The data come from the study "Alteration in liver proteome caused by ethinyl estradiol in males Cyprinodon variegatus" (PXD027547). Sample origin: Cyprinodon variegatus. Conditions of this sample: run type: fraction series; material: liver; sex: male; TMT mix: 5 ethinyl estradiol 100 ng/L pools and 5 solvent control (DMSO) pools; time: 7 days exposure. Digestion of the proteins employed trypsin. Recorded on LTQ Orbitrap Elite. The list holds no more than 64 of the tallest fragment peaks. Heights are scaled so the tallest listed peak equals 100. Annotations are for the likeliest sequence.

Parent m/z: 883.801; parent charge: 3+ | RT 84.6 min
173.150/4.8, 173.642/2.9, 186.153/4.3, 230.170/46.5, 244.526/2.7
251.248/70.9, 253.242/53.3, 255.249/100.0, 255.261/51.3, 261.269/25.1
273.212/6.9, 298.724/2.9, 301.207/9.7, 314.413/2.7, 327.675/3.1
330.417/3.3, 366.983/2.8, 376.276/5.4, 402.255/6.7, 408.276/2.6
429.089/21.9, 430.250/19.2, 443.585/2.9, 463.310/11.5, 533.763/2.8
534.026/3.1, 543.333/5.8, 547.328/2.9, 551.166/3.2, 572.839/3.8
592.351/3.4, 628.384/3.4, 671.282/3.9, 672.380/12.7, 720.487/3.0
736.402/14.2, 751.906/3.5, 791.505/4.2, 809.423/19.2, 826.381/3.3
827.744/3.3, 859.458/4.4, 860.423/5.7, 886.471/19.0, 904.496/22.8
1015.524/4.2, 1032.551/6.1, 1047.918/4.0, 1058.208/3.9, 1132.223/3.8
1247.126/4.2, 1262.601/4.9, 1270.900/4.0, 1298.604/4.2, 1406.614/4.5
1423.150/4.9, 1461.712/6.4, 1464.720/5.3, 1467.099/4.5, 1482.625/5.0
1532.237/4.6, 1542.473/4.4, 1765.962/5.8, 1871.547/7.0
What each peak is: 376.28 y(1), 463.31 y(2), 592.35 y(3), 736.40 y(5), 904.50 y(7), 1032.55 y(8), 1262.60 y(10), 301.21 b(1), 430.25 b(2), 543.33 b(3), 672.38 b(4), 886.47 b(6), 751.91 b(10)++, 809.42 b(11)++, 1015.52 y(8)-NH3, 273.21 a(1), 402.26 a(2), 230.17 cleaved tag
Rank 1: [TMT6plex]-AELEVDGSK[TMT6plex]DDQPAGSESK[TMT6plex]
ID confidence: secure, 99%
Other contenders: none
Species: Cyprinodon variegatus | Neutral mass: 2648.381 Da | Order taken from the database: V5-D6, G7-K9, P13-A14, G15-S16